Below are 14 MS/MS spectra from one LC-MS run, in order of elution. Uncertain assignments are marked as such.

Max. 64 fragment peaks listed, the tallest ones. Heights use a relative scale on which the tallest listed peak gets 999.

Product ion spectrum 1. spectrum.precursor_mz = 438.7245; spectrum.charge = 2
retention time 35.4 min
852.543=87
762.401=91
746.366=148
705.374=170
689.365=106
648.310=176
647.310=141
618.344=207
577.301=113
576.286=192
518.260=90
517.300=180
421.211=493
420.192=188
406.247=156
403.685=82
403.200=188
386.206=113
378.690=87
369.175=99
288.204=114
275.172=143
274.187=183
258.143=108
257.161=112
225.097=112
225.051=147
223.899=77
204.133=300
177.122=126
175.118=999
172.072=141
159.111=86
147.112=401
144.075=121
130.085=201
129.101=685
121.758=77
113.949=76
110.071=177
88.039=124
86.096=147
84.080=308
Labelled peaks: [(147.11, "y1"), (275.17, "y2"), (517.30, "y4"), (618.34, "y5"), (705.37, "y6"), (762.40, "y7"), (172.07, "b2"), (129.10, "y1-H2O"), (130.09, "y1-NH3"), (257.16, "y2-H2O"), (258.14, "y2-NH3"), (386.21, "y3-H2O"), (144.08, "a2"), (84.08, "K-NH3 immonium"), (86.10, "L/I immonium")]
Candidate sequences:
1. NGSTLEQK	0.99
Elemental formula: C35H61N11O15
Precursor mass error: -0.5 ppm

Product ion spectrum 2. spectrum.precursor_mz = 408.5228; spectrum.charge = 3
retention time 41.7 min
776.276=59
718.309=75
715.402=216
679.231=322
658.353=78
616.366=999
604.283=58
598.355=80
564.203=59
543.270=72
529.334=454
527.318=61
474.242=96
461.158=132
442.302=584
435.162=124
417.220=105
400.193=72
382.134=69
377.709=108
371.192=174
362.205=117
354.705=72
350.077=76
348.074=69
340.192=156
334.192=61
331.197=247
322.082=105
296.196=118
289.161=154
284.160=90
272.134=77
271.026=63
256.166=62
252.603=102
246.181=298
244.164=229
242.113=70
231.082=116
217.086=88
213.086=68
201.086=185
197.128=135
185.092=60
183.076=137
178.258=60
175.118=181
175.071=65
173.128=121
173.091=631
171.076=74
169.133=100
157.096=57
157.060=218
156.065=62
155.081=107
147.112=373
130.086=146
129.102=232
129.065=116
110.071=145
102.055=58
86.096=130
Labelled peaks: [(147.11, "y1"), (244.16, "y2"), (331.20, "y3"), (527.32, "y5"), (129.10, "y1-H2O"), (130.09, "y1-NH3"), (157.10, "y3-H2O^2+"), (435.16, "b4-H2O"), (564.20, "b5-H2O"), (679.23, "b6-H2O"), (776.28, "b7-H2O"), (102.06, "a1"), (217.09, "a2"), (284.16, "int. PVS"), (382.13, "int. HED"), (110.07, "H immonium")]
Candidate sequences:
1. EDAHEDPVSPK	0.90
Elemental formula: C51H78N14O21
Precursor mass error: -0.0 ppm

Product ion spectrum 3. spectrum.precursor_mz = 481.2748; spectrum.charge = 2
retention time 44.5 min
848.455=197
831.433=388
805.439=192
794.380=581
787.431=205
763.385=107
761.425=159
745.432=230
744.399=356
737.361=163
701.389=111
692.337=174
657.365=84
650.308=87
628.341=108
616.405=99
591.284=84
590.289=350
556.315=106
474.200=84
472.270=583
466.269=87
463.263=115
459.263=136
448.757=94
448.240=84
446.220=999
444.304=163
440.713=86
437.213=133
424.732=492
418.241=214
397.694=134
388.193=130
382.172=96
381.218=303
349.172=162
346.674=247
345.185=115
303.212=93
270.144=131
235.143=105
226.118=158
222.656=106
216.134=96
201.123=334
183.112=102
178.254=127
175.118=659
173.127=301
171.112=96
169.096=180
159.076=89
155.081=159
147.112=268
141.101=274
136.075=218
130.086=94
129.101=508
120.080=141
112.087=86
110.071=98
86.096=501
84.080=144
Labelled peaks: [(175.12, "y1"), (444.30, "y3"), (761.43, "y6"), (381.22, "y6^2+"), (848.46, "y7"), (424.73, "y7^2+"), (201.12, "b2"), (787.43, "b7"), (556.32, "y4-NH3"), (657.37, "y5-NH3"), (744.40, "y6-NH3"), (831.43, "y7-NH3"), (183.11, "b2-H2O"), (270.14, "b3-H2O"), (173.13, "a2"), (472.27, "parent-H2O^2+"), (86.10, "L/I immonium"), (112.09, "R-NH3 immonium")]
Candidate sequences:
1. LSSTEIRR	0.85
Elemental formula: C39H72N14O14
Precursor mass error: -0.2 ppm

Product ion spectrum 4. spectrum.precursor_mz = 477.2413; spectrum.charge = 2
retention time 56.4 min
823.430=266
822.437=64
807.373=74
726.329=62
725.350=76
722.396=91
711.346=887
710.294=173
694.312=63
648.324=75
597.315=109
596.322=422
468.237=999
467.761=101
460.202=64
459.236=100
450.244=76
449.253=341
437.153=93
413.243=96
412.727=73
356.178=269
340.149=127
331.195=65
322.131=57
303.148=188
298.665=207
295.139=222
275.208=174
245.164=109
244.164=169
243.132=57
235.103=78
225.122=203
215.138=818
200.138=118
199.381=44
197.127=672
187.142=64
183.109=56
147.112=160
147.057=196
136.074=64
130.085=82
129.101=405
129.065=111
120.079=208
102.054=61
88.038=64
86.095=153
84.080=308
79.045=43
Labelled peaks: [(147.11, "y1"), (275.21, "y2"), (449.25, "y3"), (596.32, "y4"), (298.67, "y4^2+"), (711.35, "y5"), (356.18, "y5^2+"), (412.73, "y6^2+"), (243.13, "b2"), (807.37, "b6"), (129.10, "y1-H2O"), (130.09, "y1-NH3"), (694.31, "y5-NH3"), (225.12, "b2-H2O"), (340.15, "b3-H2O"), (102.05, "a1"), (215.14, "a2"), (468.24, "parent-H2O^2+"), (303.15, "int. C[+71.0371]K"), (84.08, "K-NH3 immonium"), (86.10, "L/I immonium"), (88.04, "D immonium"), (120.08, "F immonium")]
Candidate sequences:
1. EIDFC[+71.0371]KK	0.90

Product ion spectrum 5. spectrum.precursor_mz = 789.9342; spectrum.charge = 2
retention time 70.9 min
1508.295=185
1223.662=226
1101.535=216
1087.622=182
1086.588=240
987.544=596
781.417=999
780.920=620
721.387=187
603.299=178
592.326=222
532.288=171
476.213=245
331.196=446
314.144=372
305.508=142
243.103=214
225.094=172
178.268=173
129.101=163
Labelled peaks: [(331.20, "y3"), (603.30, "y6"), (987.54, "y10"), (1223.66, "y12"), (592.33, "b5"), (129.10, "y1-H2O"), (225.09, "b2-H2O"), (780.92, "parent-H2O^2+"), (781.42, "parent-NH3^2+")]
Candidate sequences:
1. QNLHVSIAIASNPSK	0.90
Elemental formula: C68H115N21O22
Precursor mass error: +0.8 ppm

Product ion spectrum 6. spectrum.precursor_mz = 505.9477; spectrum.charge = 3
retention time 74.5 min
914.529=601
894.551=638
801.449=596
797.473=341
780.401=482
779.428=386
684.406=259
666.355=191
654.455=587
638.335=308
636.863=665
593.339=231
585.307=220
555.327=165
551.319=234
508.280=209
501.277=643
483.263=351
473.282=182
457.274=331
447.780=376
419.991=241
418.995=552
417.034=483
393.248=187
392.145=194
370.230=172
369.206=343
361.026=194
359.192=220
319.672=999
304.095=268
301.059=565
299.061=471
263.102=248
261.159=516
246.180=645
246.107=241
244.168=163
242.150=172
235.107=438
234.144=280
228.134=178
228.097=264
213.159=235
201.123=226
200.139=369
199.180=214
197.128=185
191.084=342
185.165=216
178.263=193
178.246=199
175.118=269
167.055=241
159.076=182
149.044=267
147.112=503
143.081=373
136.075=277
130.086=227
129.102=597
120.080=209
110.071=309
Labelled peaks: [(147.11, "y1"), (234.14, "y2"), (551.32, "y5"), (779.43, "y7"), (508.28, "y9^2+"), (501.28, "b5"), (638.34, "b6"), (319.67, "b6^2+"), (369.21, "b7^2+"), (483.26, "b9^2+"), (585.31, "b11^2+"), (129.10, "y1-H2O"), (130.09, "y1-NH3"), (473.28, "a5"), (228.10, "int. GST-H2O"), (246.11, "int. GST"), (110.07, "H immonium"), (120.08, "F immonium")]
Candidate sequences:
1. RGSTVHVIDFGLSK	0.99
Elemental formula: C67H110N20O20
Precursor mass error: +0.5 ppm

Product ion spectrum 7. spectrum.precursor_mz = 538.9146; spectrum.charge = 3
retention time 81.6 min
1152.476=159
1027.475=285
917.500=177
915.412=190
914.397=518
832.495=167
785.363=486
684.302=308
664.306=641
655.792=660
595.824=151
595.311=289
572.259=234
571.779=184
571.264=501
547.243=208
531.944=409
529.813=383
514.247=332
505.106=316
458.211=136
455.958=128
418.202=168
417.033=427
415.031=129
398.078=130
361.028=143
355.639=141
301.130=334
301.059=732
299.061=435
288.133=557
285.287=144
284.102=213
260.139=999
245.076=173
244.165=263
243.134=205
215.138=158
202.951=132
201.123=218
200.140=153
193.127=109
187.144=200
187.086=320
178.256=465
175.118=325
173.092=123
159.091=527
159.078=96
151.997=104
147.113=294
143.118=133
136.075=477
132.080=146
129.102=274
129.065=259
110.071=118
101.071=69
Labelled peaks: [(175.12, "y1"), (418.20, "y3"), (547.24, "y4"), (684.30, "y5"), (785.36, "y6"), (914.40, "y7"), (1027.48, "y8"), (514.25, "y8^2+"), (571.26, "y9^2+"), (664.31, "y10^2+"), (288.13, "b2"), (655.79, "y10-NH3^2+"), (260.14, "a2"), (110.07, "H immonium"), (159.09, "W immonium")]
Candidate sequences:
1. TWWNIETHENER	0.99
Elemental formula: C71H99N21O23
Precursor mass error: -0.2 ppm

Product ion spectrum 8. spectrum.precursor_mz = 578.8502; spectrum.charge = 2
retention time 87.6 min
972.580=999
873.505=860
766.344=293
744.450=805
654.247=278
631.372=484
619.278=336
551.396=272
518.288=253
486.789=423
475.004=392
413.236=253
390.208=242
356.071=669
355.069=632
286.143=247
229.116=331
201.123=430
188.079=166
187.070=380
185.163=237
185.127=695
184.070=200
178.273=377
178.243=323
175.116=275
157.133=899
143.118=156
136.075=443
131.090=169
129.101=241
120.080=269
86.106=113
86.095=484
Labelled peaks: [(518.29, "y4"), (631.37, "y5"), (744.45, "y6"), (486.79, "y8^2+"), (185.13, "b2"), (413.24, "b4"), (129.10, "y1-H2O"), (157.13, "a2"), (86.10, "L/I immonium")]
Candidate sequences:
1. LAIDLLKENK	0.90
Elemental formula: C52H93N13O16
Precursor mass error: -0.4 ppm

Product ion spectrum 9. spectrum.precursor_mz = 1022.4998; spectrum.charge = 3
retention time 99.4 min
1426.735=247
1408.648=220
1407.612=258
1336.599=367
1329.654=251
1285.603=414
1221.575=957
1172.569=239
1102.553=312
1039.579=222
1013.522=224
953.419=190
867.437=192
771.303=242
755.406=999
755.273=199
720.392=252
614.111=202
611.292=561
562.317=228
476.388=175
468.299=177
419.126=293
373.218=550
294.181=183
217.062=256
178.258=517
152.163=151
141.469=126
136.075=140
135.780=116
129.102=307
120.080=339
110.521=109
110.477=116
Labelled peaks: [(562.32, "y5"), (720.39, "y7"), (1221.58, "y11"), (611.29, "y11^2+"), (1336.60, "y12"), (217.06, "b1"), (419.13, "b3"), (1285.60, "b12"), (129.10, "y1-H2O"), (771.30, "b7-H2O"), (120.08, "F immonium")]
Candidate sequences:
1. [+42.0106]-C[+71.0371]DSPATTGKPTILFIADPC[+71.0371]ETSATLNSK	0.90

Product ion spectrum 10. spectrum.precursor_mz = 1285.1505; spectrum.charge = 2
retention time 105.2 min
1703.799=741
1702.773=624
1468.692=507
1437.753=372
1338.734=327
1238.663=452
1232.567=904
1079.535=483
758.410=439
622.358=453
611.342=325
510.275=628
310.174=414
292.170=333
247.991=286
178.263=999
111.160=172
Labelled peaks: [(310.17, "y2"), (611.34, "y5"), (758.41, "y6"), (1232.57, "y12"), (1468.69, "y14"), (1702.77, "y16"), (1238.66, "b12"), (622.36, "b6-H2O")]
Candidate sequences:
1. ELGLNLAGVSFHVGSGASDFTSLYK	0.90
Elemental formula: C116H177N29O37
Precursor mass error: +0.2 ppm

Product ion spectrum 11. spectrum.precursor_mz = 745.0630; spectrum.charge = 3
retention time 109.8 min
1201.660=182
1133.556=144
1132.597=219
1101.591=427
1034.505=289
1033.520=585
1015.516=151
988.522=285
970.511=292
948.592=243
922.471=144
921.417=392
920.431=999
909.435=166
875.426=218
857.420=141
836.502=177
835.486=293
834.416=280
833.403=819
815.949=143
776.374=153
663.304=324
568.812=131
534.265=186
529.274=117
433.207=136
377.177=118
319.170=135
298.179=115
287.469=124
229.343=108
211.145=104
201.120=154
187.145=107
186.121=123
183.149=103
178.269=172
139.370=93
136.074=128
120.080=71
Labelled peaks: [(663.30, "y5"), (776.37, "y6"), (833.40, "y7"), (920.43, "y8"), (1033.52, "y9"), (1132.60, "y10"), (433.21, "b4"), (875.43, "b10"), (988.52, "b11"), (1101.59, "b12"), (1015.52, "y9-H2O"), (857.42, "b10-H2O"), (970.51, "b11-H2O"), (120.08, "F immonium")]
Candidate sequences:
1. FGVEGGLGGTLLVLSGIETEER	0.90
Elemental formula: C98H161N25O34
Precursor mass error: +1.5 ppm

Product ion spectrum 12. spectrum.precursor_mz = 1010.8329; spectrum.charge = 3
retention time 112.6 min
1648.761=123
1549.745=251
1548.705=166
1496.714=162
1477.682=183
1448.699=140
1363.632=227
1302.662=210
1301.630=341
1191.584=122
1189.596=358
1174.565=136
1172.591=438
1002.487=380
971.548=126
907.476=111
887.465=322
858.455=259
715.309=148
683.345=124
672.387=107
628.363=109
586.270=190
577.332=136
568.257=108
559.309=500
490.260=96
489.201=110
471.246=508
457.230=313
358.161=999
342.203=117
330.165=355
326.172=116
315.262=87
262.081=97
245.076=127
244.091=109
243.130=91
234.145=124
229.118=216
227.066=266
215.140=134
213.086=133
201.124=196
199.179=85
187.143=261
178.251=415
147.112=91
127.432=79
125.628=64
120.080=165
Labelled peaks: [(147.11, "y1"), (1189.60, "y9"), (1363.63, "y10"), (1477.68, "y11"), (1548.71, "y12"), (245.08, "b2"), (358.16, "b3"), (471.25, "b4"), (586.27, "b5"), (715.31, "b6"), (1172.59, "y9-NH3"), (227.07, "b2-H2O"), (568.26, "b5-H2O"), (330.17, "a3"), (342.20, "int. DIL"), (457.23, "int. DILD"), (120.08, "F immonium")]
Candidate sequences:
1. [+42.0106]-SDILDEIVIEDVVANC[+71.0371]PQEFLQYHK	0.90

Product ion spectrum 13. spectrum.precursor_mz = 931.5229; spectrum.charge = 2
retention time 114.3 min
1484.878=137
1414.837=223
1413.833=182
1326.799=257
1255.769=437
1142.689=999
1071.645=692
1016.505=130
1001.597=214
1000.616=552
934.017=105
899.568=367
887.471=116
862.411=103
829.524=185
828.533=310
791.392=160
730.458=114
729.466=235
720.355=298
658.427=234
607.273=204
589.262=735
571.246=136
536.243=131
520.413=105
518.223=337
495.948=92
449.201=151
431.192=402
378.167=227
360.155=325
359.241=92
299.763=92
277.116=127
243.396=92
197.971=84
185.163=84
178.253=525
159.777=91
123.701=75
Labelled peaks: [(1142.69, "y9"), (1255.77, "y10"), (1326.80, "y11"), (1413.83, "y12"), (449.20, "b4"), (536.24, "b5"), (607.27, "b6"), (720.36, "b7"), (431.19, "b4-H2O"), (518.22, "b5-H2O"), (589.26, "b6-H2O"), (378.17, "int. DVY"), (1414.84, "y12 isotope")]
Candidate sequences:
1. ADVYSALLLLWEILSR	0.55
2. ADVYSLALLLWEILSR	0.20
The peaks leave doubt about the order of one residue pair.

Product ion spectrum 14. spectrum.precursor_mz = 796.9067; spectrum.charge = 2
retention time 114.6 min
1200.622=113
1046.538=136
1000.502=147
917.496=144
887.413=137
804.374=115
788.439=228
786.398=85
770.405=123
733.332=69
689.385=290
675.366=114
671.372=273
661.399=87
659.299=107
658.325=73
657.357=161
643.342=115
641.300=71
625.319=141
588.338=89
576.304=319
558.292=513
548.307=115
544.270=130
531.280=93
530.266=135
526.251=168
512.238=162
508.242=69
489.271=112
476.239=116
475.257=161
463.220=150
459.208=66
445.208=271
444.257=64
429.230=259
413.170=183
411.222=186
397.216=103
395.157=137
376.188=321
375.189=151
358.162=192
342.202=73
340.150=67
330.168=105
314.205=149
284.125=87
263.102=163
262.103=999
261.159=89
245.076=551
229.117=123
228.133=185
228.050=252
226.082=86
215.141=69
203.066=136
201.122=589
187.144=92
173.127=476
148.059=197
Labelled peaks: [(148.06, "y1"), (262.10, "y2"), (375.19, "y3"), (476.24, "y4"), (201.12, "b2"), (314.21, "b3"), (429.23, "b4"), (576.30, "b5"), (689.39, "b6"), (917.50, "b8"), (1046.54, "b9"), (245.08, "y2-NH3"), (358.16, "y3-NH3"), (459.21, "y4-NH3"), (659.30, "y6-NH3"), (887.41, "y8-NH3"), (1000.50, "y9-NH3"), (411.22, "b4-H2O"), (558.29, "b5-H2O"), (671.37, "b6-H2O"), (1200.62, "b11-H2O"), (173.13, "a2"), (548.31, "a5"), (228.13, "int. LN"), (229.12, "int. ID"), (261.16, "int. FL"), (263.10, "int. DF"), (342.20, "int. LID"), (376.19, "int. IDF"), (475.26, "int. DFLV"), (489.27, "int. LIDF")]
Candidate sequences:
1. SLIDFLVEEATLNE	0.99
Elemental formula: C71H113N15O26
Precursor mass error: +0.5 ppm

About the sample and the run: Conditions of this sample: organism: Saccharomyces cerevisiae. Protease used: trypsin. Precursors were fragmented using HCD.